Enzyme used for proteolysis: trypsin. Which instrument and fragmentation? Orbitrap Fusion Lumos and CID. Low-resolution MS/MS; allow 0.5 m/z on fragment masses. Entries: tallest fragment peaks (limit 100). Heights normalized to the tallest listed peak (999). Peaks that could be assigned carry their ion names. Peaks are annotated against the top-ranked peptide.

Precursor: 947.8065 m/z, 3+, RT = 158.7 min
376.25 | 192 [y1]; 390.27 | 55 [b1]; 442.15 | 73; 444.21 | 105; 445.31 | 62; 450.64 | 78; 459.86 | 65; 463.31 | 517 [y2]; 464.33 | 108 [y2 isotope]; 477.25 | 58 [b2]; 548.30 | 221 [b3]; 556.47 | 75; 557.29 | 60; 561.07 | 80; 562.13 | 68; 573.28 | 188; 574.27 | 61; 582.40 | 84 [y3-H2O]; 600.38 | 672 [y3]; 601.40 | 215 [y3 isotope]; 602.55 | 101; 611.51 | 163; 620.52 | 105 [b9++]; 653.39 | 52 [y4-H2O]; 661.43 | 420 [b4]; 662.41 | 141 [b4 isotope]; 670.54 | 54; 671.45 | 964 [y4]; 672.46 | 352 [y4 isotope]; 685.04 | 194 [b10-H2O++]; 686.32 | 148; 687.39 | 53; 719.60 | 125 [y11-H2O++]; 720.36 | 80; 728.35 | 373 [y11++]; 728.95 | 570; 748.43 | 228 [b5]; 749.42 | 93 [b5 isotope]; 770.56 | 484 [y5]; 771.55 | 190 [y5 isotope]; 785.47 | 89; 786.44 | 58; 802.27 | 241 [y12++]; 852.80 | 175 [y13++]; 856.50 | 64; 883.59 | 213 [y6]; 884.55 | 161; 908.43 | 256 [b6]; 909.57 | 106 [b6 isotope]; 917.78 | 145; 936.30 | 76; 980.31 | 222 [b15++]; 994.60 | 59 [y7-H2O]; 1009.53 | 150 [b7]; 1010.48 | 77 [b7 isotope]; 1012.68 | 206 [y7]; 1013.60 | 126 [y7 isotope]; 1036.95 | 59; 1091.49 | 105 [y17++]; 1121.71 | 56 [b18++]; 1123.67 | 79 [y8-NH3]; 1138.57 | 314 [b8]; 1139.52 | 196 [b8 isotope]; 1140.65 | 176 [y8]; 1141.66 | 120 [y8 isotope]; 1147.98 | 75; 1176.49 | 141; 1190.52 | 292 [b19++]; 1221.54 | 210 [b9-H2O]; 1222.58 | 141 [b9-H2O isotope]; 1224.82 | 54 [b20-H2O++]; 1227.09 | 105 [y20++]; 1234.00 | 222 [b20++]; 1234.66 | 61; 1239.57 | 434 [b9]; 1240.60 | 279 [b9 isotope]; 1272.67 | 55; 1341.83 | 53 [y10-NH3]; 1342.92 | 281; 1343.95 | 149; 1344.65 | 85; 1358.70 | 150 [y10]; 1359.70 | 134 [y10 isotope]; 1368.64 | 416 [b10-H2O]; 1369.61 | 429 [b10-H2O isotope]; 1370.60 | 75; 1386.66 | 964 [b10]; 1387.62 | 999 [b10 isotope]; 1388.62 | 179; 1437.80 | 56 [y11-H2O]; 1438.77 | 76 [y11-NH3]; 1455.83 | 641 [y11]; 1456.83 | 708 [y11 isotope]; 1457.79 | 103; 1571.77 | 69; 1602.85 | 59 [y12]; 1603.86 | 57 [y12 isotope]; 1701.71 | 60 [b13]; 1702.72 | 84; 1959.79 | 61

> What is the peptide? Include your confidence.
[TMT6plex]-C[Carbamidomethyl]SALSC[Carbamidomethyl]TETFPSMQELVAHSK[TMT6plex]
Confidence: 0.99

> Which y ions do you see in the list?
y1, y2, y3, y4, y5, y6, y7, y8, y10, y11, y12, y13, y17 and y20.

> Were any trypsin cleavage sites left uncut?
The peptide contains none.